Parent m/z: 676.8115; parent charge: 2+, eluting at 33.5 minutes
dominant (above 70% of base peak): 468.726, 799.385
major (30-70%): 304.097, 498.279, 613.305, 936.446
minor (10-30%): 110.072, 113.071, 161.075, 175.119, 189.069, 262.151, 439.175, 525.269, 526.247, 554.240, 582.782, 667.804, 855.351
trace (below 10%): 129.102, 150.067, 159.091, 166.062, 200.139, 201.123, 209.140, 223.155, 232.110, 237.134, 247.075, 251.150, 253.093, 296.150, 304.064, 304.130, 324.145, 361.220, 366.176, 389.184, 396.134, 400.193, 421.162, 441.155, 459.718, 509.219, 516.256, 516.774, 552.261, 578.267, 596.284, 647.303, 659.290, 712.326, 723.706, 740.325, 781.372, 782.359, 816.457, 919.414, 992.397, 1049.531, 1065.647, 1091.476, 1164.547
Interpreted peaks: 175.119 y1 +R, 262.151 y2 +S, 361.220 y3 +V, 498.279 y4 +H, 613.305 y5 +D, 799.385 y6 +W, 400.193 y6++, 936.446 y7 +H, 468.726 y7++, 1049.531 y8 +I, 525.269 y8++, 1164.547 y9 +D, 582.782 y9++, 189.069 b2 +GM, 304.097 b3 +D, 554.240 b5 +IH, 740.325 b6 +W, 855.351 b7 +D, 992.397 b8 +H, 1091.476 b9 +V, 596.284 y5-NH3, 781.372 y6-H2O, 782.359 y6-NH3, 919.414 y7-NH3, 459.718 y7-H2O++, 161.075 a2, 526.247 a5, 712.326 a6, 667.804 precursor-H2O++, 209.140 HV-CO internal, 223.155 IH-CO internal, 237.134 HV internal, 247.075 MD internal, 251.150 IH internal, 253.093 DH internal, 296.150 HW-CO internal, 324.145 HW internal, 366.176 DIH internal, 439.175 HWD internal, 552.261 DIHW internal, 110.072 H immonium, 159.091 W immonium
ID: GMDIHWDHVSR (99%)
Modifications: none | Formula: C58H85N19O17S | Calculated monoisotopic mass: 1351.6092 Da | Backbone bonds with an ion: 9 of 10 | Stretches of unproven order: G1-M2

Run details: Organism(s): Homo sapiens. These are HCD spectra.